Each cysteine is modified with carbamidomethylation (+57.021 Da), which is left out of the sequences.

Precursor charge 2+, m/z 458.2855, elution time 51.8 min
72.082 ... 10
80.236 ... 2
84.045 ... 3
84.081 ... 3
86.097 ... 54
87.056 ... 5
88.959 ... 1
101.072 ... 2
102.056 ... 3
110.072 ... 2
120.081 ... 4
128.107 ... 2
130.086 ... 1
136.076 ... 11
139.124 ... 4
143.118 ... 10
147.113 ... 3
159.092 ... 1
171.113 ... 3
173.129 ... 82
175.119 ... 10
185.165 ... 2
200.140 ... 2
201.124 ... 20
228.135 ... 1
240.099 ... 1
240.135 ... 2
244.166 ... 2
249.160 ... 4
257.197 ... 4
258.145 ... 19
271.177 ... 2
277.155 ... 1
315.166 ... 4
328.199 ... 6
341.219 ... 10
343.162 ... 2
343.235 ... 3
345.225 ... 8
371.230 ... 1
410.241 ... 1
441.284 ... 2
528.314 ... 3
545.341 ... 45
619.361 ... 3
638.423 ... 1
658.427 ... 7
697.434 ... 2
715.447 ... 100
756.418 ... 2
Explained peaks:
y1 +R 175.119
y3 +GI 345.225
y5 +SL 545.341
y6 +I 658.427
y7 +G 715.447
b2 +SL 201.124
b3 +G 258.145
b4 +I 371.230
y2-NH3 271.177
y3-NH3 328.199
y4-NH3 441.284
y5-NH3 528.314
y7-H2O 697.434
b3-H2O 240.135
a2 173.129
a4 343.235
int(LG-CO) 143.118
int(LG) 171.113
immonium L/I 86.097
Best match: SLGISLGIR
How sure: 99%
Molecular formula: C40H74N12O12
Theoretical neutral mass: 914.5549 Da
Intensity explained: 79%
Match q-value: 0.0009
From protein: Penicillin-binding protein 2 (mrdA, A0A0B7GRU3)
Residues the ladder does not order: S1-L2, S5-L6, G7-I8

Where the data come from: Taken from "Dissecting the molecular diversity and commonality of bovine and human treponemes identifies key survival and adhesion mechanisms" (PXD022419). The sample: organism: Treponema phagedenis; material: cell pellet. Protease used: trypsin. MS used: Q Exactive.